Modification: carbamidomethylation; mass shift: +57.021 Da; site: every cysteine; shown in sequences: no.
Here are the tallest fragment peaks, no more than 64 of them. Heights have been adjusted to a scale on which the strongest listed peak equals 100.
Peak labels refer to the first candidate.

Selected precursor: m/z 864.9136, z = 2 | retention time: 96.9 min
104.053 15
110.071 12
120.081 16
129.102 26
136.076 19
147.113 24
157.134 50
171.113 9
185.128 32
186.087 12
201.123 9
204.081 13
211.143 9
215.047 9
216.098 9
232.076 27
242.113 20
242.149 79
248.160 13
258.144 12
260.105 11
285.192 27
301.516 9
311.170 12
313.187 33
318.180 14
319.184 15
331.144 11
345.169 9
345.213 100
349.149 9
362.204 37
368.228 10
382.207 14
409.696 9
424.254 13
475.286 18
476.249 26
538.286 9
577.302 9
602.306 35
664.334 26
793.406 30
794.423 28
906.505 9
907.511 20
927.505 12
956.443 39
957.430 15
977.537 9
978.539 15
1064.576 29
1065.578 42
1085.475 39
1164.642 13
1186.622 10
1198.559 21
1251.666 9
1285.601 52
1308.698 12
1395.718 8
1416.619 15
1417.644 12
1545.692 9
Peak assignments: 104.053: imm. M, 129.102: y1-H2O, 136.076: imm. Y, 147.113: y1, 157.134: a2, 171.113: int LG, 185.128: b2, 201.123: int SL, 242.149: b3, 248.160: y2, 260.105: int GAM, 285.192: a4, 313.187: b4, 345.213: y3, 476.249: y4, 577.302: y5, 664.334: y6, 956.443: y8, 1085.475: y9, 1198.559: y10, 1285.601: y11
Assignment: ALGAMSLEYESTMPTK
Confidence in the match: 0.99
Theoretical neutral mass: 1727.8110 Da
Matched intensity: 50%
Protein: Dynein intermediate chain 3, ciliary (DPMN_181571, A0A9D4DEQ3)
Residues the ladder does not order: A1-L2, Y9-E10

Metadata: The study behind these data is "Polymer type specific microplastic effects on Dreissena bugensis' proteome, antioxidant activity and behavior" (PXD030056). Taxonomy: Dreissena rostriformis bugensis. The sample: material: digestive gland. Peptides were produced with trypsin as the protease. Which instrument? Q Exactive HF-X.